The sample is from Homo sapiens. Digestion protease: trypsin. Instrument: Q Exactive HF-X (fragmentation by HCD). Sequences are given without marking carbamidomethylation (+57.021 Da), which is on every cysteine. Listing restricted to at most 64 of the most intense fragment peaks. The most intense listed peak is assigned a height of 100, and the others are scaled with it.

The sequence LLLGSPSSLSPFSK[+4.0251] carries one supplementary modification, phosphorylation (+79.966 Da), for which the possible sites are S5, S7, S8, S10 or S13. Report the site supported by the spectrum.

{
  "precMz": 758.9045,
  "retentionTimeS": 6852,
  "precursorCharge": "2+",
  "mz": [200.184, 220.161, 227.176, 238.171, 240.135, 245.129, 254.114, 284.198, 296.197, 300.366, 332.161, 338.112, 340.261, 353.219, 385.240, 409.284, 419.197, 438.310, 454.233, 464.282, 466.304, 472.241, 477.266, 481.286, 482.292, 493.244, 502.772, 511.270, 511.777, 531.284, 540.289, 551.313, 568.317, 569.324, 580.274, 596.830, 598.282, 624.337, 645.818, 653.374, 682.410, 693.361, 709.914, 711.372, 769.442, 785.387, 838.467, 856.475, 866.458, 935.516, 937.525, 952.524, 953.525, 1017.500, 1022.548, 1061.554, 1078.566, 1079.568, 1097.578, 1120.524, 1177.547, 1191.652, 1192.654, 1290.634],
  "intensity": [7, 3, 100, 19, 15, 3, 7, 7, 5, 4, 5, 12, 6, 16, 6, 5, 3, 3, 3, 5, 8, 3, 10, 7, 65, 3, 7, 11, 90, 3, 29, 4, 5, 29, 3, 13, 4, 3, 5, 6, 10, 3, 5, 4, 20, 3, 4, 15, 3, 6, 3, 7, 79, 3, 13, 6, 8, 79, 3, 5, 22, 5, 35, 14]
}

Take y9++ at 477.266, y8 at 856.475 and y9 at 953.525: this evidence fits S5 and not S7. Ion(s) y7 at 769.442, y8 at 856.475 and y9 at 953.525: match for S5, no match for S8. When tested against y5 at 569.324, y7 at 769.442 and y9 at 953.525, the placement at S5 holds and the placement at S10 does not. The peptide is LLLGS[+79.9663]PSSLSPFSK[+4.0251]; the site is S5.

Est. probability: 0.99
Peak identities:
  220.161 y2-H2O
  227.176 b2
  238.171 y2
  245.129 int(PF)
  284.198 int(LLG)
  332.161 int(SPF)
  338.112 int(LGS[+79.9663])
  340.261 b3
  385.240 y3
  419.197 int(SPFS)
  464.282 y4-H2O
  466.304 b5-H3PO4
  472.241 int(PSSLS)
  477.266 y9++
  482.292 y4
  511.777 y10-H3PO4++
  540.289 y11-H3PO4++
  551.313 y5-H2O
  569.324 y5
  580.274 y11-H2O++
  596.830 y12-H3PO4++
  645.818 y12++
  653.374 y13-H3PO4++
  682.410 y6
  693.361 y13-H2O++
  709.914 prec-H3PO4++
  769.442 y7
  838.467 y8-H2O
  856.475 y8
  935.516 y9-H2O
  953.525 y9
  1017.500 b10-H2O
  1022.548 y10-H3PO4
  1079.568 y11-H3PO4
  1120.524 y10
  1177.547 y11
  1192.654 y12-H3PO4
  1290.634 y12